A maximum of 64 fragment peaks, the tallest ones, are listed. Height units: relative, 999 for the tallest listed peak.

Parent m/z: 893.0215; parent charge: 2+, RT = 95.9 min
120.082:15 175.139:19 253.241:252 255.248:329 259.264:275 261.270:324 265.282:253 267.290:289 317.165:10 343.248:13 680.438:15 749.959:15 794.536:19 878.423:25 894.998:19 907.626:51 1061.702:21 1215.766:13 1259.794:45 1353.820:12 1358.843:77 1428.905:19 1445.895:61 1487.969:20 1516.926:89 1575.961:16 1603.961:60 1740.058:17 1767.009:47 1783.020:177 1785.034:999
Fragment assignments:
m/z 878.423: y9
m/z 794.536: b2
m/z 907.626: b3
m/z 1061.702: b5
m/z 1259.794: b7
m/z 1445.895: b9
m/z 1516.926: b10
m/z 1603.961: b11
m/z 749.959: b10-H2O 2+
m/z 1575.961: a11
m/z 1785.034: precursor
Match: [TMTpro]-GK[TMTpro]LPGPTVSASY
Confidence: 0.90
PTMs: a TMTpro tag on the N-terminus and a TMTpro tag on K2
Chemical formula: C69[13C]14H135N15[15N]4O23
Monoisotopic mass: 1784.0329 Da
Precursor error: -2.5 ppm
Matched intensity: 39%
Bonds covered: 7 of 11
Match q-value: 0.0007
Order not shown by the fragments: G1-K2, P4-G5, P6-T7, V8-S9

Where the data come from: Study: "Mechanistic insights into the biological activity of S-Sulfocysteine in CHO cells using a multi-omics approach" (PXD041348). Species: Cricetulus griseus. Sample details: run type: fraction series; strain: CHO-K1 GS; material: cells; extract: tryptic peptides, high pH reversed-phase fraction; fraction: fraction 4. Digest: trypsin. The measurements were made on timsTOF Pro.